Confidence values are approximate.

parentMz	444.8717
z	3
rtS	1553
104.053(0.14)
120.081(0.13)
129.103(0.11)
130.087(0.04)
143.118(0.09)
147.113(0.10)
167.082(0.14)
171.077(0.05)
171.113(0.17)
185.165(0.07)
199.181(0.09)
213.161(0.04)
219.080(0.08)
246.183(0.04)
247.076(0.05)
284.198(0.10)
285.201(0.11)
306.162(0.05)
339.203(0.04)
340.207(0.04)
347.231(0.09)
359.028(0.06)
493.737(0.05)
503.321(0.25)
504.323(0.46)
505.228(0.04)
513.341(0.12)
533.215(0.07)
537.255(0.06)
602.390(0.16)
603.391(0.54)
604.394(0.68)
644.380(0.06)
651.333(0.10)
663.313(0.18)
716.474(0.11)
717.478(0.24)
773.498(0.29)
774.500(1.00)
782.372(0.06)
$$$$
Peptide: QMSGFMNMMKK
Certainty: fairly high, 90%
PTMs: none; Explained intensity: 14%; Measured neutral mass: 1331.593 Da; Residues whose order the peaks leave open: Q1-M2, G4-F5, N7-K10
Fragment ions: 104.053 = imm. M, 120.081 = imm. F, 129.103 = y1-H2O, 130.087 = y1-NH3, 147.113 = y1, 493.737 = y8^2, 533.215 = b5-H2O, 537.255 = y9^2, 651.333 = y5, 782.372 = y6
Another precursor seems to contribute: LGIVGVTVK, charge 2, m/z 443.29; its peaks: 171.113 = b2, 246.183 = y2, 284.198 = b3, 347.231 = y3, 503.321 = y5, 602.390 = y6

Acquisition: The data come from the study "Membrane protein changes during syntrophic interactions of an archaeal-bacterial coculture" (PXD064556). The study's record names Nitratidesulfovibrio vulgaris str. Hildenborough and Methanococcus maripaludis S2. Sample conditions: treatment: monoculture; material: whole cells; medium: CCMA medium, anaerobic, 37 °C; time: stationary phase. enzyme=trypsin. The mass spectrometer used was Orbitrap Exploris 480, with HCD as the fragmentation method.